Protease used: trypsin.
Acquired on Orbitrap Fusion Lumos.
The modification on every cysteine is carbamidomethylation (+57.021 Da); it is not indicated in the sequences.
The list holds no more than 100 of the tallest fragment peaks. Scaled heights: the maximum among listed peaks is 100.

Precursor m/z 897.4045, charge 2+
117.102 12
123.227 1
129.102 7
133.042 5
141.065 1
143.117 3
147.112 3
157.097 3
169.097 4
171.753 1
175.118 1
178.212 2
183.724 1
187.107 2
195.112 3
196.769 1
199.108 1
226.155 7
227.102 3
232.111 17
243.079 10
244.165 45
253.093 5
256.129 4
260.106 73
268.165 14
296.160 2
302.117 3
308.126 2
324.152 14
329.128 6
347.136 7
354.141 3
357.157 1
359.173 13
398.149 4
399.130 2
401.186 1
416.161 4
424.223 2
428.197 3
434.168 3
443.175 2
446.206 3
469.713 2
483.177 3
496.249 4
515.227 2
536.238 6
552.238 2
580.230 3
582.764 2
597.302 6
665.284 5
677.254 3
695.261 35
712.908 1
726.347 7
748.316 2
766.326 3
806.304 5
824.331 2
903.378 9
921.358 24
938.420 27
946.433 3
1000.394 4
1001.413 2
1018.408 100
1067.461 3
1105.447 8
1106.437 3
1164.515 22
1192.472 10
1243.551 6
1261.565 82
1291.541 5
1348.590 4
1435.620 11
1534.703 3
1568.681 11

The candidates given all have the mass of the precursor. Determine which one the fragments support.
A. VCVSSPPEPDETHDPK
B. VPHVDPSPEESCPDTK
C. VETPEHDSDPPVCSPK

Choose A, VCVSSPPEPDETHDPK. In terms of matched b and y ions, the counts are 17 for A, 1 for B and 2 for C.

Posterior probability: 0.99
Matched peaks:
1261.565: y11+
260.106: b2+
244.165: y2+
695.261: int. PDETHD
938.420: y8+
1164.515: y10+
232.111: a2+
324.152: int. PPE
359.173: b3+
1435.620: b13+
226.155: y2-H2O+
726.347: y6+
347.136: int. CVS
129.102: y1-H2O+
329.128: int. CVS-H2O
536.238: int. PPEPD
1243.551: y11-H2O+
597.302: y5+
133.042: imm(C(cam))
253.093: int. HD
1348.590: y12+
496.249: y4+
169.097: int. VS-H2O
147.112: y1+
434.168: int. CVSS
227.102: int. PE
354.141: int. THD
1534.703: y14+
446.206: b4+
195.112: int. PP
428.197: b4-H2O+
1067.461: y9+
515.227: b5-H2O+
443.175: int. PDET
469.713: y8++
187.107: int. VS
582.764: y10++
199.108: int. PE-CO